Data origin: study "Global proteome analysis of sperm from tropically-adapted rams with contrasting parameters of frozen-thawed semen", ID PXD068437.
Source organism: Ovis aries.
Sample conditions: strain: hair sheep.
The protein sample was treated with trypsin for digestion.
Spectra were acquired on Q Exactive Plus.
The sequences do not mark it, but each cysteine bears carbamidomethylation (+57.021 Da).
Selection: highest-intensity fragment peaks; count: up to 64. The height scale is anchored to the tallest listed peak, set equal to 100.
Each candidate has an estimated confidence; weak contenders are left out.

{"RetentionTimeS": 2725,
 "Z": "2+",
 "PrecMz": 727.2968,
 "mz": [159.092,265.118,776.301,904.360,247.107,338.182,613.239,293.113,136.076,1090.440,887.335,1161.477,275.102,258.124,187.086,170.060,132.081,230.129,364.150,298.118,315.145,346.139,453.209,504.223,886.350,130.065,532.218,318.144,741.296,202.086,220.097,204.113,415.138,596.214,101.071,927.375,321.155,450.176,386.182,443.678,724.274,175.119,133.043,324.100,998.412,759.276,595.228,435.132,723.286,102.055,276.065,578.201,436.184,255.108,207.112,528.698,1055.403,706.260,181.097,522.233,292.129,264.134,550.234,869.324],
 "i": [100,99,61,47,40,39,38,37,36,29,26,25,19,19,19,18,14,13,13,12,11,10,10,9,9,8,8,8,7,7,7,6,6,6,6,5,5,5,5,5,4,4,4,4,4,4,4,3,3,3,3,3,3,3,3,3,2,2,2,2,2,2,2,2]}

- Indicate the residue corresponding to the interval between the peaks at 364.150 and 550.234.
  The interval measures 186.084 and matches tryptophan (W), residue mass 186.079.

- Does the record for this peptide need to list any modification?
  None to report.

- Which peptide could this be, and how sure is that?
  EYAWQYCDRY - near certain

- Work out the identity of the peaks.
  imm(Q) 101.071, a1 102.055, imm(C(cam)) 133.043, imm(Y) 136.076, imm(W) 159.092, internal AW-CO 230.129, internal AW 258.124, internal QY-CO 264.134, a2 265.118, b2-H2O 275.102, internal CD 276.065, internal QY 292.129, b2 293.113, internal WQ 315.145, y2-NH3 321.155, internal YC 324.100, y2 338.182, b3-H2O 346.139, b3 364.150, internal AWQ 386.182, y3-NH3 436.184, y6-H2O^2+ 443.678, y3 453.209, a4 522.233, b4-H2O 532.218, b4 550.234, y4-H2O 595.228, y4-NH3 596.214, y4 613.239, y5-NH3 759.276, y5 776.301, y6-H2O 886.350, y6-NH3 887.335, y6 904.360, y7 1090.440, y8 1161.477

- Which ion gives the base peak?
  The peak at m/z 159.092 is assigned to imm(W), which represents the immonium ion of tryptophan.

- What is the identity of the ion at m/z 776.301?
  The peak at m/z 776.301 comes from y5, that is, the last 5 residues (YCDRY), charge 1+.